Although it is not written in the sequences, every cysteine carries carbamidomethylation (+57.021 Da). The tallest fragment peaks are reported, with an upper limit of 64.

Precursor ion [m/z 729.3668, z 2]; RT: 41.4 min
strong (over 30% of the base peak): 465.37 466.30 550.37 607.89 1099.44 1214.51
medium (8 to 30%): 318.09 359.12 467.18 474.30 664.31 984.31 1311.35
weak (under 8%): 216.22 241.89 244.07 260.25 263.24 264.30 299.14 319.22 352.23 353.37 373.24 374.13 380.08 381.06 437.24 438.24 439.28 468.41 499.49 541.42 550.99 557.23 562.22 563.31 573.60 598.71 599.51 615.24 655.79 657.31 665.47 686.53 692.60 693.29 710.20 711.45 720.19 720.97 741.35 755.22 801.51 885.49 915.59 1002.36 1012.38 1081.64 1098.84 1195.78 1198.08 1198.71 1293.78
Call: GWDPSNDLVDVIK
Est. probability: 0.99
Competing matches: -
Mods: none
Intensity explained: 50%
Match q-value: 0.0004
Observed mass: 1456.719 Da
Peptide ends: one end was not made by the enzyme
Annotation:
244.07  b2
260.25  y2
359.12  y3 or b3
438.24  b4-H2O
439.28  b4-H2O isotope
474.30  y4
550.37  y10^2
607.89  y11^2
755.22  b7-NH3
801.51  y7
915.59  y8
984.31  b9
1002.36  y9
1099.44  y10
1214.51  y11
1311.35  b12

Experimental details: Organisms in this study: Acetobacterium wieringae and Anaerotignum neopropionicum DSM 3847. Sample details: strain: Acetobacterium wieringae strain JM + Anaerotignum neopropionicum DSM 3847; material: cell pellet; treatment: carbon monoxide with 20 mM acetate; medium: basal medium with 1 mM formate, 0.1 g/L yeast extract, 20 mM acetate, CO/N2/CO2 (50:30:20) headspace; time: day 15; extract: SDS lysate, in-gel trypsin digest; fraction: gel slice 3. Protease for the digest: trypsin. Tandem mass spectra were obtained on LTQ Orbitrap by means of CID fragmentation. The fragment scans are low resolution (about ±0.5 m/z).